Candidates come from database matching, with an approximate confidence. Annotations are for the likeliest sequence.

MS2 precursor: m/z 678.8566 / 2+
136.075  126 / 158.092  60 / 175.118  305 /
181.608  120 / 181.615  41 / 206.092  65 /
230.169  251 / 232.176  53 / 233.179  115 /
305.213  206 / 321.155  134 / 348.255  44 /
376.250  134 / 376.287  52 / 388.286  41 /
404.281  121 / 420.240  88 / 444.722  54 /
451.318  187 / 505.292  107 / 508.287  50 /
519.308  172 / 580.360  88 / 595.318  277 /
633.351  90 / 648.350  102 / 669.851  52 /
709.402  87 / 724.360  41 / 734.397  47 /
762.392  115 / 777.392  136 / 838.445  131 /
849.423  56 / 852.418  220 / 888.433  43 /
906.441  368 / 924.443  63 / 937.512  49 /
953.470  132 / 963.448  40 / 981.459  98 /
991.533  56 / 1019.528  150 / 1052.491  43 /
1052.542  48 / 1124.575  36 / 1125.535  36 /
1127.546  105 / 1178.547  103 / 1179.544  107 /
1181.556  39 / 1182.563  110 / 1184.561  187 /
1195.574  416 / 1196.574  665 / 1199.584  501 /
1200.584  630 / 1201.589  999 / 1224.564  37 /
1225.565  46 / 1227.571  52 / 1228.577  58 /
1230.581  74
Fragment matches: 175.12 [y(1) +R], 508.29 [y(4) +GLY], 595.32 [y(5) +S], 724.36 [y(6) +E], 852.42 [y(7) +Q], 981.46 [y(8) +E], 376.25 [b(1) +(+304.21)-A], 505.29 [b(2) +E], 633.35 [b(3) +Q], 762.39 [b(4) +E], 849.42 [b(5) +S], 906.44 [b(6) +G], 1019.53 [b(7) +L], 158.09 [y(1)-NH3], 321.16 [y(2)-NH3], 963.45 [y(8)-H2O], 888.43 [b(6)-H2O], 348.26 [a(1)], 734.40 [a(4)], 991.53 [a(7)], 669.85 [p-H2O++], 136.08 [Y immonium], 305.21 [intact tag]
Candidate: (+304.21)-AEQESGLYR 0.99
Chemical formula: C52[13C]7H94N14[15N]2O20 | Share of listed intensity explained: 30% | Protein match: Midasin (MDN1, Q9NU22) | Protein positions: 3546-3554 | Precursor neutral mass: 1355.699 Da

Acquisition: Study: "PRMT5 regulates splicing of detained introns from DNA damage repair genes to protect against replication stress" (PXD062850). The biological material was derived from Homo sapiens. The sample: material: Merkel cell carcinoma cells. Protease for the digest: trypsin. The measurements used Orbitrap Eclipse as the mass spectrometer and HCD for fragmentation.